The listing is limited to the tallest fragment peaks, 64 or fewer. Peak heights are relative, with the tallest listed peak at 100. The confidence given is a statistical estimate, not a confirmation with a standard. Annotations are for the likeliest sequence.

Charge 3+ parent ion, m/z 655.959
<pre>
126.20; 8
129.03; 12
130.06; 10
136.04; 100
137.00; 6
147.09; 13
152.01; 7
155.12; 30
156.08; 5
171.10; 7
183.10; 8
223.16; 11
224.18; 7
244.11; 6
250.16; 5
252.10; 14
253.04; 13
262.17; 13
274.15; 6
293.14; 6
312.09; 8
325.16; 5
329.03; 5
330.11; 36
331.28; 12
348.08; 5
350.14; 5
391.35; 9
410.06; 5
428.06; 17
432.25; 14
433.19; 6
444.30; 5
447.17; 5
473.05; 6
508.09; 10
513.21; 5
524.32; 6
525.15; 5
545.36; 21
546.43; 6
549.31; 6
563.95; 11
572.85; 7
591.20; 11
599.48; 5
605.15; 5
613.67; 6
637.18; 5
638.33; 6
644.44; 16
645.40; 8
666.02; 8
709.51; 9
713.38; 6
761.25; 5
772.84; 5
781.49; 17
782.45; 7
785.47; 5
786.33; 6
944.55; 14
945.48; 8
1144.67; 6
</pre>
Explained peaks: 147.09 is y1; 262.17 is y2; 432.25 is y4; 545.36 is y5; 644.44 is y6; 781.49 is y7; 391.35 is y7(2+); 944.55 is y8; 1144.67 is y10; 572.85 is y10(2+); 666.02 is y12(2+); 709.51 is y13(2+); 129.03 is y1-H2O; 244.11 is y2-H2O; 563.95 is y10-H2O(2+); 183.10 is b2-H3PO4; 350.14 is b3-H3PO4; 136.04 is Imm-Y; 546.43 is y5 M+1; 645.40 is y6 M+1; 782.45 is y7 M+1; 945.48 is y8 M+1
Leading candidate: S[Phospho]LS[Phospho]TSGESLYHVLGLDK
Posterior probability: 0.75
Lower-ranked matches: S[Phospho]LST[Phospho]SGESLYHVLGLDK (prob. 0.15)
The fragments leave the site open.
Source protein: DnaJ homolog subfamily C member 5 (Dnajc5, P60904)
Protein positions: 8-24
Taxon: Mus musculus
Precursor neutral mass: 1964.855 Da

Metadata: The sample analysed here came from Mus musculus. Acquisition was done on Orbitrap Fusion Lumos. The fragment scans are low resolution (about ±0.5 m/z).